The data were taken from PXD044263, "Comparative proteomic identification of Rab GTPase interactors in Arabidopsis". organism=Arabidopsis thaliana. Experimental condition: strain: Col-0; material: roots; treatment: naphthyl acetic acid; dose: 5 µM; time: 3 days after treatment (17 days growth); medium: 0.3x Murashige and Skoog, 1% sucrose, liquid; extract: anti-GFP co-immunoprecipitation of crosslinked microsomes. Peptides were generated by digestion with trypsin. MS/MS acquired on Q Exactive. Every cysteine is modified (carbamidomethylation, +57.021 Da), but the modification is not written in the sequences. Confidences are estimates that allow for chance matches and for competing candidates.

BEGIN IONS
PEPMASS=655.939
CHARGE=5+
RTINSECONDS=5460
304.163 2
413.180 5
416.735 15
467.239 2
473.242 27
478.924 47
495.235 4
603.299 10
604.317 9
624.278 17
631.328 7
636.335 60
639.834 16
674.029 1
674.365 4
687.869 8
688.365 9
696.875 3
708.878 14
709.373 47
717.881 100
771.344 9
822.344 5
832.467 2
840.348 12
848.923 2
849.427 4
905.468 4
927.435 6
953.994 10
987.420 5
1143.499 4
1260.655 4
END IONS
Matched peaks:
m/z 304.163: int(FVG)
m/z 413.180: int(PWE)
m/z 416.735: y7^2
m/z 473.242: int(PLFD)
m/z 478.924: y12^3
m/z 495.235: int(PGGPW)
m/z 603.299: int(PPRHD)
m/z 624.278: int(PGGPWE)
m/z 636.335: y16^3
m/z 674.029: y17^3
m/z 708.878: y12-H2O^2
m/z 709.373: y12-NH3^2
m/z 717.881: y12^2
m/z 822.344: b8-H2O
m/z 832.467: y7
m/z 840.348: b8
m/z 848.923: y14^2
m/z 905.468: y15^2
m/z 953.994: y16^2
m/z 987.420: b9
m/z 1143.499: b11
Plausible peptides:
- ESPGGPWEFVGLLPLFDPPRHDSAETIRR (probable, 90%)
PTMs: none
Theoretical neutral mass: 3274.6523 Da
Share of listed intensity explained: 83%
Bond coverage: 9 of 28
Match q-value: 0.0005
Order not fixed by the main ion series: E1-E8, V10-G11, F16-D17, P18-D22, S23-R29